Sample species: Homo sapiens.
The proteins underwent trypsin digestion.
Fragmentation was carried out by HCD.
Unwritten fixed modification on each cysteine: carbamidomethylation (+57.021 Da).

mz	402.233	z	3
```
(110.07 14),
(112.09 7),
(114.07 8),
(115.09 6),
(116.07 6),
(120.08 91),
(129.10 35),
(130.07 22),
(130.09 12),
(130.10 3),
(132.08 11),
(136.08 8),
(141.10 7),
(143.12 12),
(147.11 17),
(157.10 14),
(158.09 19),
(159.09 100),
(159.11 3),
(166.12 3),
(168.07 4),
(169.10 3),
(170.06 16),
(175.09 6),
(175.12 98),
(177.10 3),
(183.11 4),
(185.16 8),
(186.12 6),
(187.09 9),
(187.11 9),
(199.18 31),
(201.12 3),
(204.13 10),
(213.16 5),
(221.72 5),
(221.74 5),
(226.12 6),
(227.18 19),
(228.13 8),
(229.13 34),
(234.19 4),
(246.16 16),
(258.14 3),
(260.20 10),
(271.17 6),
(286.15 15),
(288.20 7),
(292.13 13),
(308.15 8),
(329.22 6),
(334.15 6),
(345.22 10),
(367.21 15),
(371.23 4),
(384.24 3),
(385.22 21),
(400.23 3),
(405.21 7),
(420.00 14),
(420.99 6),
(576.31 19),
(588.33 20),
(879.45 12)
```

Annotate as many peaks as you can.
175.12 y1 +R | 246.16 y2 +A | 345.22 y3 +V | 588.33 y5 +WG | 879.45 y8 +SGF | 227.18 b2 +LL | 158.09 y1-NH3 | 229.13 y2-NH3 | 384.24 y4-H2O | 385.22 y4-NH3 | 286.15 y5-NH3 2+ | 199.18 a2 | 129.10 internal-GV-CO | 157.10 internal-GV | 159.11 internal-VS-CO | 169.10 internal-VS-H2O | 185.16 internal-LV-CO | 187.11 internal-VS | 213.16 internal-LV | 228.13 internal-GVA | 292.13 internal-SGF | 112.09 imm R-NH3 | 120.08 imm F | 159.09 imm W

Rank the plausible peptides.
LLVSGFWGVAR
Assignment confidence: 0.99